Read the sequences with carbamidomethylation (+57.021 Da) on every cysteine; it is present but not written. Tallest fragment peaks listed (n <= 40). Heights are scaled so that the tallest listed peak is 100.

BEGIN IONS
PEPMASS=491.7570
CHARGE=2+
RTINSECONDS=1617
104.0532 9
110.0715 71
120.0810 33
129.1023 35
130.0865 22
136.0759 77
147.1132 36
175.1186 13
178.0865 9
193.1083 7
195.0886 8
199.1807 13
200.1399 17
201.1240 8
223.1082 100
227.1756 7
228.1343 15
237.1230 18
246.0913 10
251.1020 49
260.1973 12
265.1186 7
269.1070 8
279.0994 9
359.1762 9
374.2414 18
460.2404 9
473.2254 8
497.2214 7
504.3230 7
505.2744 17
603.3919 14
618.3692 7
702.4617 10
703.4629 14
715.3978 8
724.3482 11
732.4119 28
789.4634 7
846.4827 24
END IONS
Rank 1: SYNIMNIK
Confidence in the match: 99%
PTMs: none | Calculated mass: 981.4954 Da | Mass error: +4.2 ppm | Matched intensity: 58% | Backbone bonds with an ion: 6 of 7 | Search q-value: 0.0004 | Precursor neutral mass: 981.499 Da | Order not shown by the fragments: S1-Y2
Labelled peaks: 223.11 [a2] | 136.08 [Y immonium] | 251.10 [b2] | 147.11 [y1] | 129.10 [y1-H2O] | 732.41 [y6] | 130.09 [y1-NH3] | 374.24 [y3] | 505.27 [y4] | 200.14 [NI-CO internal] | 228.13 [NI internal] | 260.20 [y2] | 246.09 [MN internal] | 359.18 [NIM internal] | 104.05 [M immonium] | 618.37 [y5]

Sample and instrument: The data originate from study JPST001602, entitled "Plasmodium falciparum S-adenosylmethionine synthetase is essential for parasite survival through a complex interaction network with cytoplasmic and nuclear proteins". Experimental condition: organism: Plasmodium falciparum; strain: NF54; extract: streptavidin pull-down of biotinylated proteins; method: nanoLC-MS/MS Orbitrap Exploris 480 DDA positive mode. For digestion, trypsin was used. Tandem mass spectra were obtained by HCD.